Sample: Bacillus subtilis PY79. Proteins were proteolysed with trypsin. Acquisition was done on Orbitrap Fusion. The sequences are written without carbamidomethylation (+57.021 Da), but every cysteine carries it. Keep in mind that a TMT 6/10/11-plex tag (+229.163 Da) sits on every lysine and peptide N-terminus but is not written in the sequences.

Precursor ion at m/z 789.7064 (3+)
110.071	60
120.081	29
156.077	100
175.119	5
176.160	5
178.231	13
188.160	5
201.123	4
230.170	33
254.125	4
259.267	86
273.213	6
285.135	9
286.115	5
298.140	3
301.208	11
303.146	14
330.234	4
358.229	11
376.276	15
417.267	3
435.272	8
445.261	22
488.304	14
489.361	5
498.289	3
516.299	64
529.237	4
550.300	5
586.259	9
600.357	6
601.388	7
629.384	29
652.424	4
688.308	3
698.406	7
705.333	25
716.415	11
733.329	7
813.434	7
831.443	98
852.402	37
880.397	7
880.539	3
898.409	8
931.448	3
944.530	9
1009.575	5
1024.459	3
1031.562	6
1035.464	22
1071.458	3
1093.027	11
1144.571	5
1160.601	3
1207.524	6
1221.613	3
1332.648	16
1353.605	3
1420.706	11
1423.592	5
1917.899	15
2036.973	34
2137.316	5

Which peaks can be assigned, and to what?
- 156.077: y1
- 303.146: y2
- 254.125: y4^2
- 1035.464: y8
- 1207.524: y10
- 1423.592: y12
- 301.208: b1
- 358.229: b2
- 445.261: b3
- 516.299: b4
- 629.384: b5
- 716.415: b6
- 831.443: b7
- 944.530: b8
- 1031.562: b9
- 1160.601: b10
- 1332.648: b12
- 1917.899: b17
- 285.135: y2-H2O
- 498.289: b4-H2O
- 698.406: b6-H2O
- 813.434: b7-H2O
- 273.213: a1
- 330.234: a2
- 417.267: a3
- 488.304: a4
- 601.388: a5
- 201.123: internal LS
- 529.237: internal NREE
- 110.071: imm. H
- 120.081: imm. F
- 230.170: tag ion

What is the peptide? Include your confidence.
AGSALSDISEGDNREEGFFH (99%)

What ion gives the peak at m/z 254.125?
The m/z 254.125 peak is y4^2, meaning the last 4 residues (GFFH), charge 2+.

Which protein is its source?
Uncharacterized protein YlbB (ylbB, O34682), residues 129 to 148.

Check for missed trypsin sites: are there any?
1 found, after R14.